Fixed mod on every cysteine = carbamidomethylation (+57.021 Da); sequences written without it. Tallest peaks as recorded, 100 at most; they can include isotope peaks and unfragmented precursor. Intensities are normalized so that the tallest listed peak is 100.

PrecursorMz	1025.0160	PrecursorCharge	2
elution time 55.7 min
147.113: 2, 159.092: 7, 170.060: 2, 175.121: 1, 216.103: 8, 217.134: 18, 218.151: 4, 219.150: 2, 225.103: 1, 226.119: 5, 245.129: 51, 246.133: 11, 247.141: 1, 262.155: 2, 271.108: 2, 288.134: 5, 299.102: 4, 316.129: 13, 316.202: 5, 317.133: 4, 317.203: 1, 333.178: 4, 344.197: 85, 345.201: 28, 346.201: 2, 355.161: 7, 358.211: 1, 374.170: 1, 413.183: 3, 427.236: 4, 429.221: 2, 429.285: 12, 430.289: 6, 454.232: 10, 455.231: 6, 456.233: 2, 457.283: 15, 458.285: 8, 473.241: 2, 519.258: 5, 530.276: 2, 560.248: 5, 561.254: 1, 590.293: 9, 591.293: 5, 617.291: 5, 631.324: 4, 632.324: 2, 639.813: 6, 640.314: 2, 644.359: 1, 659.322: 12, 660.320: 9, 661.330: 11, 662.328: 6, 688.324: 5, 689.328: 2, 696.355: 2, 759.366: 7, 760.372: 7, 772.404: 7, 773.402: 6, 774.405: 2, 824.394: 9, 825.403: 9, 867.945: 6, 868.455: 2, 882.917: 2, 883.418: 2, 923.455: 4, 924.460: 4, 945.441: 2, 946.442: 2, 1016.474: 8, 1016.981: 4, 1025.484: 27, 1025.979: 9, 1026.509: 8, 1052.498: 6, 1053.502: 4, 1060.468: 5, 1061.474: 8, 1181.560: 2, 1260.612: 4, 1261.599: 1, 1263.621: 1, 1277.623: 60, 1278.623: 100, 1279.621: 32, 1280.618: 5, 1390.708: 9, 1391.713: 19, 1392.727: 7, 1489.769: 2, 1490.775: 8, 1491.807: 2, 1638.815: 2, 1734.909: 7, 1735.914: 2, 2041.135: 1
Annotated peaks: 147.113 y1 +K, 218.151 y2 +A, 333.178 y3 +D, 519.258 y4 +W, 590.293 y5 +A, 661.330 y6 +A, 824.394 y7 +Y, 923.455 y8 +V, 1052.498 y9 +E, 1277.623 y11 +PQ, 1390.708 y12 +I, 1489.769 y13 +V, 316.129 b2 +WE, 413.183 b3 +P, 560.248 b4 +F, 659.322 b5 +V, 772.404 b6 +I, 288.134 a2, 631.324 a5, 344.197 internal PFV, 355.161 internal PQE, 374.170 internal EPF, 454.232 internal PQEV, 457.283 internal PFVI, 473.241 internal EPFV, 617.291 internal PQEVY, 159.092 imm W, 317.133 b2 isotope, 345.201 internal PFV isotope, 346.201 internal PFV 2nd isotope, 458.285 internal PFVI isotope, 561.254 b4 isotope, 591.293 y5 isotope, 632.324 a5 isotope, 660.320 b5 isotope, 662.328 y6 isotope, 773.402 b6 isotope, 774.405 b6 2nd isotope, 825.403 y7 isotope, 924.460 y8 isotope, 1053.502 y9 isotope
Shortlist: {"WEPFVIPQEVYAAWDAK": "firm"}
Molecular formula: C100H137N21O26
Theoretical neutral mass: 2048.0044 Da
Error: +6.4 ppm
Backbone bonds with an ion: 14 of 16
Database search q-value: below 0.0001
Neutral mass: 2048.017 Da
Order not shown by the fragments: W1-E2, P7-Q8

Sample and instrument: The sample was sourced from Burkholderia sp. H5.7(2011). Experimental condition: strain: SRS-46; genome: SAMN08567954; material: cells; treatment: untreated (no uranium); dose: 0 µM uranium; time: 1 day; medium: 4 M medium with 0.04% yeast extract. Cleavage enzyme: trypsin. Data acquired on Q Exactive.